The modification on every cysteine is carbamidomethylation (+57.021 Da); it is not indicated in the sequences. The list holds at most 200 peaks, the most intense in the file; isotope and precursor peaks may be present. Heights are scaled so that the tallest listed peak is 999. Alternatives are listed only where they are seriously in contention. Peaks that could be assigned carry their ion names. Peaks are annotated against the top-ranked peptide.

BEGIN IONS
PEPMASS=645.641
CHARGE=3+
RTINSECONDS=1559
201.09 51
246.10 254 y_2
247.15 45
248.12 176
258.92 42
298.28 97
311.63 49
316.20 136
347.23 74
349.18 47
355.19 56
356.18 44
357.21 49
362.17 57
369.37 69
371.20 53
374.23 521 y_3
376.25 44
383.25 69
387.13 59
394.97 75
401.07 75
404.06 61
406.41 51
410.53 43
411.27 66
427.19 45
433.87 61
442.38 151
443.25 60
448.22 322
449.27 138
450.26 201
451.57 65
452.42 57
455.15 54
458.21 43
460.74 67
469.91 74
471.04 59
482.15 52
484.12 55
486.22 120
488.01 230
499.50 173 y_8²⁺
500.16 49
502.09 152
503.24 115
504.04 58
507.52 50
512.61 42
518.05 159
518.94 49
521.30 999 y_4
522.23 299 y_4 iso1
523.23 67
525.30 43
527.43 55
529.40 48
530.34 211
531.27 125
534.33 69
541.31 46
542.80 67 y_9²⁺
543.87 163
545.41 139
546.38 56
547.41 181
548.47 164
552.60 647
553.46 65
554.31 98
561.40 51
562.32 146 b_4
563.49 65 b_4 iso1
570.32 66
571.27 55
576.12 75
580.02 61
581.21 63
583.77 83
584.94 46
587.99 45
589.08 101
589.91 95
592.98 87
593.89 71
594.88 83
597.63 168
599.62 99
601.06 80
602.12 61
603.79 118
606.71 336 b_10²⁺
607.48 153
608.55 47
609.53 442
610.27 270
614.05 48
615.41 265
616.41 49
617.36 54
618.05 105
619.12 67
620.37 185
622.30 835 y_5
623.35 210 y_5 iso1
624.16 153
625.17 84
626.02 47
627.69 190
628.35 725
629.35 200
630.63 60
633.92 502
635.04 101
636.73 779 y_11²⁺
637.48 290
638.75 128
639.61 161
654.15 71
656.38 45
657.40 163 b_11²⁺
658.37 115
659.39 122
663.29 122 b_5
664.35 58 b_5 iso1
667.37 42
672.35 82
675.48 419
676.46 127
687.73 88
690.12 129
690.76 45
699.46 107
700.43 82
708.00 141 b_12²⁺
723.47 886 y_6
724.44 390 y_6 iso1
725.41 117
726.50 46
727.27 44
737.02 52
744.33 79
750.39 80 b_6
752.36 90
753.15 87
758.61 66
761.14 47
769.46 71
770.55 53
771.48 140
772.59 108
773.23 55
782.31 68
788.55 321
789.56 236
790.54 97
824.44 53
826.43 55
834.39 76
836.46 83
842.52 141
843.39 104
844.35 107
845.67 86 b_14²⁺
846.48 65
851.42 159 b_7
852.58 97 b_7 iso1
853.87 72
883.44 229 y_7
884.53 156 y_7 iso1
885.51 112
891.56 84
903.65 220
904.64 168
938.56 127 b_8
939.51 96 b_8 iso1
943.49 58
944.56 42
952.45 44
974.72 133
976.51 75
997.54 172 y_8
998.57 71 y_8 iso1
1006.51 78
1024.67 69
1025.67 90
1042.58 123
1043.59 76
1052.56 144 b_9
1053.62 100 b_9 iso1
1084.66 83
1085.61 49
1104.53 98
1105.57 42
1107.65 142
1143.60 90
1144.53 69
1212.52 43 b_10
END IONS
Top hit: YREITSTSNCTTFQAR, high, 99%
Chemical formula: C80H127N25O29S | Calculated monoisotopic mass: 1933.8952 Da | Explained intensity: 31% | Bonds covered: 11 of 15 | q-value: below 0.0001 | Protein match: Serine--tRNA ligase (serS, U1ETA8) | Organism: Cutibacterium granulosum | Precursor neutral mass: 1933.901 Da | Order not shown by the fragments: Y1-I4, A15-R16

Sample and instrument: The sample originates from Cutibacterium granulosum DSM 20700. Proteins were proteolysed with trypsin. Acquired on Orbitrap Fusion Lumos with CID. Low-resolution MS/MS; allow 0.5 m/z on fragment masses.